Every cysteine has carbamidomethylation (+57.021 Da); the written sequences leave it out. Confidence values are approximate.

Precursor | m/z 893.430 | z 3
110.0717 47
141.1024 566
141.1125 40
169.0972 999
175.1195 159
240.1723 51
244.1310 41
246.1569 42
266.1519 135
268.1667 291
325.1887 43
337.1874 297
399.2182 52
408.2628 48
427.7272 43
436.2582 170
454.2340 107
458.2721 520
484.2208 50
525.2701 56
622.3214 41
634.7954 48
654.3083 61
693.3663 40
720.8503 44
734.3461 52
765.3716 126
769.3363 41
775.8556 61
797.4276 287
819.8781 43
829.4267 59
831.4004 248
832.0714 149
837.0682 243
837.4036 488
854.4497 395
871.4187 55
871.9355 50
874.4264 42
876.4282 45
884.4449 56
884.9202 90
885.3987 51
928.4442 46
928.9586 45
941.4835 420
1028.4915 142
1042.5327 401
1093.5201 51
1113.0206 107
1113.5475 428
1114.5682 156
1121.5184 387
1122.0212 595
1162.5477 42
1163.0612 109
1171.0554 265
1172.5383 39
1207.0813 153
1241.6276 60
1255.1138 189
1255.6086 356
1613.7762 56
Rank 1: PAPAVGEAEDKENQQATSGPNQPSVR with an M+1 precursor
Conf.: probable
Alternatives: none
PTMs: none; Elemental formula: C110H177N35O43; Theoretical neutral mass: 2676.2739 Da; Share of listed intensity explained: 76%; From protein: Y-box-binding protein 3 (YBX3, P16989); Position in protein: 301-326
Peak identities: 175.1195 y1; 458.2721 y4; 797.4276 y7; 399.2182 y7++; 854.4497 y8; 427.7272 y8++; 941.4835 y9; 1042.5327 y10; 1241.6276 y12; 928.4442 y17++; 1028.4915 y19++; 1121.5184 y21++; 1171.0554 y22++; 1255.1138 y24++; 837.0682 y24+++; 169.0972 b2; 266.1519 b3; 337.1874 b4; 436.2582 b5; 622.3214 b7; 693.3663 b8; 1113.0206 y21-NH3++; 1162.5477 y22-NH3++; 141.1024 a2; 408.2628 a5; 244.1310 internal DK; 268.1667 internal PAV; 325.1887 internal PAVG; 454.2340 internal PAVGE; 525.2701 internal PAVGEA; 837.4036 y24+++ iso1; 1122.0212 y21++ iso1; 1255.6086 y24++ iso1

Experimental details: Sample source (organism): Homo sapiens. The protease used was trypsin. MS/MS fragmentation: HCD.